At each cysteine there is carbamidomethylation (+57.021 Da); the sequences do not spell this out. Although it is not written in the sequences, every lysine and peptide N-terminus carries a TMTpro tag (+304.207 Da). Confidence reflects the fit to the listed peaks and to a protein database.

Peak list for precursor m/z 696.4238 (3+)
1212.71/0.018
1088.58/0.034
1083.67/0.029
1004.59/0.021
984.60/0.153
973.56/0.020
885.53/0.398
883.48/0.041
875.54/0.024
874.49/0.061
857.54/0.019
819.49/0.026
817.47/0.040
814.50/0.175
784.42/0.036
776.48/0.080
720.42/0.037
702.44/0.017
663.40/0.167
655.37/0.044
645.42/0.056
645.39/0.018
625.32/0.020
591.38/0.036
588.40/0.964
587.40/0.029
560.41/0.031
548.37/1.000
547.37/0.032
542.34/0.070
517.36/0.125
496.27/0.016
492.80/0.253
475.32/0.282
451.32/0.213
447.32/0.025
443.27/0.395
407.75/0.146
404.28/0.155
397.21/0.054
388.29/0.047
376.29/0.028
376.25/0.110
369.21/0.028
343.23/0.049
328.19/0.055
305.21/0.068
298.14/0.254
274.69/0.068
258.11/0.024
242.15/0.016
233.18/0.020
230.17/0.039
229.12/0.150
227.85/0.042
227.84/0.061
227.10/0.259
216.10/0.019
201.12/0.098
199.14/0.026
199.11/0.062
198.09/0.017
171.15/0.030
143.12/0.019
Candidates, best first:
* AVIPEAVVEVLDPK 99%
Elemental formula: C84[13C]14H165N17[15N]4O27; Monoisotopic mass: 2086.2535 Da; Mass error: -1.9 ppm; Bonds covered: 12 of 13; Protein match: Protein arginine N-methyltransferase 3 (PRMT3, O60678); Organism: Homo sapiens
Assigned peaks:
451.32,y1
548.37,y2
274.69,y2++
663.40,y3
776.48,y4
875.54,y5
1004.59,y6
376.25,b1
475.32,b2
588.40,b3
814.50,b5
885.53,b6
984.60,b7
1083.67,b8
1212.71,b9
645.39,y3-H2O
857.54,y5-H2O
447.32,a2
560.41,a3
171.15,internal-VV-CO
199.11,internal-PE-CO
199.14,internal-VV
201.12,internal-VE-CO
227.10,internal-PE
229.12,internal-VE
298.14,internal-PEA
328.19,internal-VVE
397.21,internal-PEAV
496.27,internal-PEAVV
625.32,internal-PEAVVE
305.21,cleaved tag
Apparently also in the isolation window: VIQGDGVDINTLQEIVEGM[+15.9949]K, charge 4, m/z 696.38; its peaks: b2 517.36, b3 645.42, y3 655.37, b4 702.44, y4 784.42, b5 817.47, b6 874.49, y5 883.48, b7 973.56, b8 1088.58

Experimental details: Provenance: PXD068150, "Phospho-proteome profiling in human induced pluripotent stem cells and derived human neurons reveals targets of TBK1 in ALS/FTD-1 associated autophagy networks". Sample origin: Homo sapiens. Proteolytic enzyme: trypsin. Tandem mass spectra were obtained by HCD.